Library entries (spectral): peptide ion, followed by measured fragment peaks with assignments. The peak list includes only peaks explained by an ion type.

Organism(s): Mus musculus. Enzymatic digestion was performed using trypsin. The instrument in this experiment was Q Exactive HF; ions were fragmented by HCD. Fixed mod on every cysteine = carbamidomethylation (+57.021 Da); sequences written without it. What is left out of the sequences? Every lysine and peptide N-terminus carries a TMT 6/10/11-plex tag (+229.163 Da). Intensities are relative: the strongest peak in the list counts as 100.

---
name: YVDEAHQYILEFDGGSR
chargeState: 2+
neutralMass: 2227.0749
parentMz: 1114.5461
mzs: [110.072,112.087,136.076,158.092,175.119,209.103,230.170,243.134,245.124,262.151,266.125,337.162,338.146,358.183,359.167,365.238,376.194,393.233,405.213,429.188,464.307,474.195,491.221,492.302,607.329,618.298,638.289,708.377,736.372,767.332,779.414,807.409,880.416,916.472,944.467,993.500,1072.527,1156.564,1235.590,1267.604,1284.623,1421.682,1422.684,1492.718,1493.723,1621.760,1622.766]
intensities: [19.24,4.54,2.99,7.60,16.66,3.61,67.68,2.68,4.71,2.84,6.78,3.40,2.77,3.54,8.13,20.41,100.00,38.13,3.21,3.13,6.40,3.01,4.25,12.03,56.15,6.49,15.89,8.53,31.37,6.21,6.26,28.27,8.98,7.92,14.09,5.36,10.33,10.38,5.58,3.65,5.63,6.30,6.89,4.09,6.59,5.89,6.42]
ann: ["H immonium","R-NH3 immonium","Y immonium","y1-NH3","y1","int(AH)","whole tag","int(LE)","y2-NH3","y2","int(HQ)","int(AHQ)","int(EAH)","y4-H2O","y4-NH3","a1","y4","b1","int(QYI)","int(HQY)","a2","y5-NH3","y5","b2","b3","b8 2+","y6","a4","b4","y7","a5","b5","y8","a6","b6","y9","b7","y10","b8","y11-NH3","y11","y12","y12 iso1","y13","y13 iso1","y14","y14 iso1"]
How sure: 0.99

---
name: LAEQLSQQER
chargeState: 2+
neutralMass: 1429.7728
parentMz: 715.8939
mzs: [101.071,102.055,112.087,158.092,175.119,230.170,315.259,329.145,343.254,414.292,415.193,515.339,543.334,560.278,643.397,647.310,671.393,706.889,760.394,784.477,853.497,871.507,888.454,1017.496,1088.533]
intensities: [8.39,3.44,3.21,6.62,30.36,100.00,17.52,6.21,23.04,11.69,3.64,3.66,23.23,3.23,5.70,7.01,32.94,4.02,4.32,17.92,4.54,10.44,13.02,9.47,24.86]
ann: ["Q immonium","E immonium","R-NH3 immonium","y1-NH3","y1","whole tag","a1","int(AEQ)","b1","b2","y3-NH3","a3","b3","y4","a4","y5","b4","prec-H2O 2+","y6","b5","b6-H2O","b6","y7","y8","y9"]
How sure: 0.99

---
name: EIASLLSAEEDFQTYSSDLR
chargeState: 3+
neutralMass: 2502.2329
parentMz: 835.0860
mzs: [101.071,102.055,120.081,136.076,158.092,159.076,173.092,175.119,183.113,201.087,201.123,212.103,230.114,230.170,237.123,241.082,245.077,259.092,271.176,276.134,288.119,288.203,290.098,331.218,356.109,359.213,374.119,403.230,444.302,472.298,490.262,543.334,577.294,602.371,612.355,630.366,715.455,725.440,740.357,743.450,841.405,856.534,925.555,943.566,951.453,952.436,969.463,996.592,1116.532,1143.646,1231.559,1360.600,1387.716]
intensities: [5.73,12.65,39.55,13.46,7.78,13.94,6.29,32.30,9.17,13.43,7.95,5.55,3.67,20.70,5.33,9.86,4.52,5.92,8.61,5.07,7.37,100.00,4.50,6.11,9.17,18.62,4.43,3.92,6.02,17.74,6.31,34.03,21.47,6.57,37.50,94.53,15.12,27.34,20.08,84.38,30.98,35.69,22.29,14.26,4.42,6.51,14.48,7.77,14.34,4.36,9.86,5.26,4.91]
ann: ["Q immonium","E immonium","F immonium","Y immonium","y1-NH3","int(AS)","int(AE-CO)","y1","int(SL-H2O)","int(AE)","int(SL)","int(QT-H2O)","int(QT)","whole tag","y4-NH3 2+","int(EE-H2O)","int(ED)","int(EE)","y2-NH3","int(FQ)","int(SAE)","y2","int(SSD)","a1","int(EED-H2O)","b1","int(EED)","y3","a2","b2","y4","b3","y5","a4","b4-H2O","b4","a5","b5-H2O","y6","b5","y7","b6","b7-H2O","b7","y8-H2O","y8-NH3","y8","b8-H2O","y9","b9","y10","y11","b11"]
How sure: 0.99

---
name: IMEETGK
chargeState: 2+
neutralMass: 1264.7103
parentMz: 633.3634
mzs: [102.055,104.053,230.170,315.259,343.255,376.275,433.297,534.345,575.342,603.337,663.388,732.378,923.468]
intensities: [3.23,3.44,100.00,13.81,14.50,33.11,16.44,8.04,3.44,6.15,4.75,4.01,5.28]
ann: ["E immonium","M immonium","whole tag","a1","b1","y1","y2","y3","a3","b3","y4","b4","y6"]
How sure: 0.95

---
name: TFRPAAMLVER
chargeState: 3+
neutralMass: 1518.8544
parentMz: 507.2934
mzs: [102.055,104.053,112.087,120.081,141.102,158.092,169.097,175.119,201.123,229.118,230.170,240.134,287.135,304.162,316.169,317.697,331.218,357.710,371.174,403.230,437.261,450.292,478.286,484.259,502.781,516.314,559.323,617.361,647.355,673.380,701.367,718.392,785.451,789.428,856.487,886.481,1004.555]
intensities: [19.74,16.98,29.17,34.18,7.81,19.80,10.09,100.00,6.06,7.01,41.14,14.60,10.74,8.51,6.24,14.90,31.32,14.90,10.50,16.78,11.98,8.53,18.69,10.14,33.03,27.17,33.42,54.35,26.29,7.45,9.27,39.55,15.16,21.85,14.81,72.36,11.40]
ann: ["E immonium","M immonium","R-NH3 immonium","F immonium","int(PA-CO)","y1-NH3","int(PA)","y1","int(VE-CO)","int(VE)","whole tag","int(PAA)","y2-NH3","y2","int(AML)","b3 2+","b1","b4-NH3 2+","int(PAAM)","y3","b6 2+","a2","b2","int(PAAML)","b7 2+","y4","b8 2+","b3-NH3","y5","b10 2+","y6-NH3","y6","b5-NH3","y7","b6-NH3","y8","b7"]
How sure: 0.99

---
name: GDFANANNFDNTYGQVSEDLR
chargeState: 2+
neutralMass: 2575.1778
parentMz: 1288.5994
mzs: [112.087,120.081,136.076,158.092,175.119,186.087,230.170,259.197,271.176,287.192,288.203,332.109,349.150,386.203,402.219,403.231,521.292,532.273,549.287,592.329,619.304,620.324,706.372,718.373,734.367,777.409,805.404,846.432,891.452,903.453,919.447,1005.495,1016.463,1033.490,1066.517,1152.564,1167.565,1180.559,1263.599,1264.581,1278.560,1280.085,1281.607,1295.586,1396.635,1409.628,1543.703,1657.747]
intensities: [3.07,2.25,2.85,6.60,28.91,3.87,18.55,2.36,7.88,6.81,100.00,5.03,2.48,3.31,67.33,6.87,13.17,2.01,25.95,10.45,8.37,23.00,9.77,5.67,36.69,8.10,15.53,2.41,3.33,12.54,14.76,2.89,2.81,12.37,8.49,2.78,5.12,4.19,2.06,5.17,5.18,6.10,26.61,11.82,4.69,3.60,3.22,2.29]
ann: ["R-NH3 immonium","F immonium","Y immonium","y1-NH3","y1","int(AN)","whole tag","a1","y2-NH3","b1","y2","int(SED)","int(YGQ)","y3-NH3","b2","y3","a3","y4","b3","a4","y5","b4","a5","y6","b5","a6","b6","y7","a7","y8","b7","a8","b8-NH3","b8","y9","a9","y10","b9","y11-H2O","y11-NH3","b10-NH3","prec-NH3 2+","y11","b10","y12","b11","y13","y14"]
How sure: 0.99